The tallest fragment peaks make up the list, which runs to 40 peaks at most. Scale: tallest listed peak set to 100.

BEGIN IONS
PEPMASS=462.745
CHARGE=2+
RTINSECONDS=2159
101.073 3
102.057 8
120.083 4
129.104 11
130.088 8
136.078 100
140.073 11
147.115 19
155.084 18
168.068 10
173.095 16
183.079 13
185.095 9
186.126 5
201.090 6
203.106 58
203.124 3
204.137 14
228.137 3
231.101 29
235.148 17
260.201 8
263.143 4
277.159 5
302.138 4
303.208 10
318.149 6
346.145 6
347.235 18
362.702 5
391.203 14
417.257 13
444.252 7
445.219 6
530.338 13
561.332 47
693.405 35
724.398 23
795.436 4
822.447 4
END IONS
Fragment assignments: y1 (147.115), y2 (260.201), y3 (347.235), y5 (561.332), y6 (724.398), y6^2 (362.702), y7 (795.436), b2 (201.090), y1-H2O (129.104), y1-NH3 (130.088), y4-H2O (444.252), b2-H2O (183.079), b3-H2O (346.145), b4-H2O (445.219), a1 (102.057), a2 (173.095), int(YV-CO) (235.148), int(YV) (263.143), int(VDS) (302.138), imm(Y) (136.078)
Peptide: EAYVDSLK [0.99]
Mods: none | Elemental formula: C41H65N9O15 | Intensity explained: 55% | Bond coverage: 6 of 7 | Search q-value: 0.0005 | Precursor neutral mass: 923.475 Da
Likely interfering peptide: TEYLNVGK, charge 2, m/z 462.25; its peaks: y2 (204.137), b2 (231.101), y3 (303.208), y5 (530.338), y6 (693.405), y7 (822.447)

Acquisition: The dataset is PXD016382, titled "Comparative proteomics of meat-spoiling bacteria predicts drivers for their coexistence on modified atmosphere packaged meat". Sample conditions: material: bacterial cells; medium: meat simulation medium; time: exponential growth phase. Digestion was done with trypsin. Acquired on Q Exactive HF-X with HCD.